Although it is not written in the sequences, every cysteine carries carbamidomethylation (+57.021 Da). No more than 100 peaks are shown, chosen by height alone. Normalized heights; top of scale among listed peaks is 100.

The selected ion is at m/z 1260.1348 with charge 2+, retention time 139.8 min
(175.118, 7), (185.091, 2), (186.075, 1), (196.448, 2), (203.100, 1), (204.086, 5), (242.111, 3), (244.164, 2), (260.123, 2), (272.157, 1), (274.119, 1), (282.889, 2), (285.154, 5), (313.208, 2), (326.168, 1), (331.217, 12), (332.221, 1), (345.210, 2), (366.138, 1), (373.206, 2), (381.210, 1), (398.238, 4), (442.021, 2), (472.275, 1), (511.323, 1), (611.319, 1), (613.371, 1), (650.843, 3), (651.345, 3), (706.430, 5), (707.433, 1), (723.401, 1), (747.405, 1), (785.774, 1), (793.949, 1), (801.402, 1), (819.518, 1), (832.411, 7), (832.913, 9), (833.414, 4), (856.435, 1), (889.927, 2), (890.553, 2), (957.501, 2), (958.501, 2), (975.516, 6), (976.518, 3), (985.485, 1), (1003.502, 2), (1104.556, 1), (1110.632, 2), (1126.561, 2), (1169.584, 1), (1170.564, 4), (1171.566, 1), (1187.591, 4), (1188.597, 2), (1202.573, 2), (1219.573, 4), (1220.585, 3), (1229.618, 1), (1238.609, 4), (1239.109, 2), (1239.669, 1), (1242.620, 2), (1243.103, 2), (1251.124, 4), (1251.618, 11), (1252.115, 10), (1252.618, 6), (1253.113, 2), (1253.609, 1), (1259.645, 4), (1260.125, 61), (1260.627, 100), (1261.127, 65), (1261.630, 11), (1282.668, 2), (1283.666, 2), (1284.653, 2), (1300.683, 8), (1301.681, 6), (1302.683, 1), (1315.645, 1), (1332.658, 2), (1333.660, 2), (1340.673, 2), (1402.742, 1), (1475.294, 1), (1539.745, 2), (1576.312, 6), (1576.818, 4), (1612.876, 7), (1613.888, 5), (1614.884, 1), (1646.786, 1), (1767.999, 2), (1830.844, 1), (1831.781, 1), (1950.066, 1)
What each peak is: 175.118 y_1; 331.217 y_2; 747.405 y_6; 975.516 y_8; 1187.591 y_10; 1300.683 y_11; 650.843 y_11 2+; 832.411 y_14 2+; 889.927 y_15 2+; 285.154 b_3; 398.238 b_4; 511.323 b_5; 856.435 b_8; 1003.502 b_9; 1104.556 b_10; 1219.573 b_11; 1332.658 b_12; 313.208 y_2-H2O; 957.501 y_8-H2O; 1169.584 y_10-H2O; 1170.564 y_10-NH3; 1282.668 y_11-H2O; 1646.786 y_14-NH3; 381.210 b_4-NH3; 723.401 b_7-H2O; 985.485 b_9-H2O; 1251.124 parent-H2O 2+; 1251.618 parent-NH3 2+; 1260.125 parent 2+; 326.168 int(DIP); 332.221 y_2 isotope; 651.345 y_11 2+ isotope; 832.913 y_14 2+ isotope; 833.414 y_14 2+ 2nd isotope; 958.501 y_8-H2O isotope; 976.518 y_8 isotope; 1171.566 y_10-NH3 isotope; 1188.597 y_10 isotope; 1220.585 b_11 isotope; 1252.115 parent-NH3 2+ isotope; 1252.618 parent-NH3 2+ 2nd isotope; 1253.113 parent-NH3 2+ 3rd isotope; 1260.627 parent 2+ isotope; 1261.127 parent 2+ 2nd isotope; 1261.630 parent 2+ 3rd isotope; 1283.666 y_11-H2O isotope; 1301.681 y_11 isotope; 1302.683 y_11 2nd isotope; 1333.660 b_12 isotope
Assignment: NGILLTEDFTDIPDVETVTDRR
Confidence: 99%
Also possible: n/a
Elemental formula: C108H175N29O40 | Mass error: -0.0 ppm | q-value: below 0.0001 | Residues whose order the peaks leave open: N1-I3, T6-E7, P13-D14, V15-E16, T17-D20

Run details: Sample species: Sparus aurata. Cleavage enzyme: trypsin. Spectra were acquired on Q Exactive.